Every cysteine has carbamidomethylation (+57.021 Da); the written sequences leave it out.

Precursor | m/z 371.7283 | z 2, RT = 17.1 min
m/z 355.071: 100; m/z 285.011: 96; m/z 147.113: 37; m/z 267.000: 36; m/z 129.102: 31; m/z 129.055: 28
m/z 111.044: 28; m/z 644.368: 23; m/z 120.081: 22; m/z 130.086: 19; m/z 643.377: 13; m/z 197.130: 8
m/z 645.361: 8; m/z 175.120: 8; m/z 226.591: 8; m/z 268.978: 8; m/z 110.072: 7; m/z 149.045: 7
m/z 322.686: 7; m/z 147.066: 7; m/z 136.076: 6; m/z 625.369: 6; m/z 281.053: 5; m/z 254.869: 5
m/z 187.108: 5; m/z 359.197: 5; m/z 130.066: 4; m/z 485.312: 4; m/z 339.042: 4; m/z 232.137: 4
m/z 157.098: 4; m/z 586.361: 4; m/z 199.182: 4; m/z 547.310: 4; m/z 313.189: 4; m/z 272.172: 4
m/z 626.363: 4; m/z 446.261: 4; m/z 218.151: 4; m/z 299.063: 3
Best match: VGTGPIAK (prob. 0.99)
Molecular formula: C33H59N9O10
Matched intensity: 22%
Cleavages seen: 5 of 7
Precursor neutral mass: 741.442 Da
Residues whose order the peaks leave open: G4-I6
Assigned peaks: 147.11 -> y1; 218.15 -> y2; 485.31 -> y5; 586.36 -> y6; 643.38 -> y7; 157.10 -> b2; 130.09 -> y1-17; 625.37 -> y7-18; 626.36 -> y7-17; 313.19 -> y7-18^2; 129.10 -> a2

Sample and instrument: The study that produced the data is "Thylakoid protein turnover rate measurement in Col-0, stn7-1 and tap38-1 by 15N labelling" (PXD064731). The sample originates from Arabidopsis thaliana. The study asks how state transitions affect thylakoid protein turnover in Arabidopsis. In vivo 15N labelling was used to measure turnover rates in wild type Col-0 and in stn7-1 and tap38-1 knockout mutants, which are locked in State I and State II respectively. Only two wild-type runs, at labelling time points T0 and T1, are present here. Thylakoid proteins reduced (TCEP), alkylated (iodoacetamide), trypsin in-solution digest, C18 desalting; nano-LC (Ultimate 3000, PepMap C18) on Orbitrap Exploris 240 with a long acetonitrile gradient; 15N metabolic labelling for turnover. Conditions of this sample: strain: Col-0; genotype: wild type; treatment: 15N metabolic labelling. Peptides were produced with trypsin as the protease. Fragmentation by HCD; spectra measured on Orbitrap Exploris 240.